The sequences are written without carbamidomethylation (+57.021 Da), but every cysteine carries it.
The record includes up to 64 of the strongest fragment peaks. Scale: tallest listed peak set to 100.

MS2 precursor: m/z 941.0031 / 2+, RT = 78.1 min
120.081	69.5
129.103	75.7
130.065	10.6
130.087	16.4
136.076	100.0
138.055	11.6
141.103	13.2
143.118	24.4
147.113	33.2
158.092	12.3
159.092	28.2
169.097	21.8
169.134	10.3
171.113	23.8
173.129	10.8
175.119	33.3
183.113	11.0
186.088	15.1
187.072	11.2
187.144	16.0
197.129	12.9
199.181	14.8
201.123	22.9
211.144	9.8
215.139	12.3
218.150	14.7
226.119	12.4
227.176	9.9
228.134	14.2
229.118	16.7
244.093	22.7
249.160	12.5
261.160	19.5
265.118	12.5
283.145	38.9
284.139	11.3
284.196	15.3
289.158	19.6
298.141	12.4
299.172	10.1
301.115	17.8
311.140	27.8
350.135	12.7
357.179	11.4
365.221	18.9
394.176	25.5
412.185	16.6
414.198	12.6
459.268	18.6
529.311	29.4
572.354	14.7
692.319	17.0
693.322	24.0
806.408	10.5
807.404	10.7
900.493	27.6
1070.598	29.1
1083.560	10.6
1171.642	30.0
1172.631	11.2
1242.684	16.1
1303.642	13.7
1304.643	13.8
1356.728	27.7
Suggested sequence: FYTINATGIAQEIGLGGR
Estimated confidence: 99%
Error: +6.6 ppm
Intensity explained: 51%
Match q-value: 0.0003
From protein: Pyruvate-ferredoxin oxidoreductase (TDE_2198, Q73KL9)
Residues: 539-556
Residues the ladder does not order: F1-Y2, G8-I9, A10-E12, G14-G17
Annotation: 175.119 [y1] | 459.268 [y5] | 572.354 [y6] | 900.493 [y9] | 1070.598 [y11] | 1171.642 [y12] | 1242.684 [y13] | 1356.728 [y14] | 311.140 [b2] | 412.185 [b3] | 158.092 [y1-NH3] | 394.176 [b3-H2O] | 693.322 [b6-NH3] | 283.145 [a2] | 143.118 [GI-CO internal] | 171.113 [GI internal] | 186.088 [NA internal] | 187.144 [TI-CO internal] | 197.129 [TI-H2O internal] | 215.139 [TI internal] | 228.134 [IN internal] | 265.118 [YT internal] | 284.196 [IGL internal] | 299.172 [INA internal] | 120.081 [imm. F] | 136.076 [imm. Y]

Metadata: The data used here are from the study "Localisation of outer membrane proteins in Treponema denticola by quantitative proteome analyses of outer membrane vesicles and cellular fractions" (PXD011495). The sample was sourced from Treponema denticola ATCC 35405. Label-free proteomics of Treponema denticola outer membrane vesicles and cellular fractions to localise outer membrane proteins and lipoproteins. Whole cell samples are compared with other fractions across replicates. Conditions of this sample: strain: ATCC 35405. The proteins were cleaved with trypsin. Measured on Q Exactive (HCD).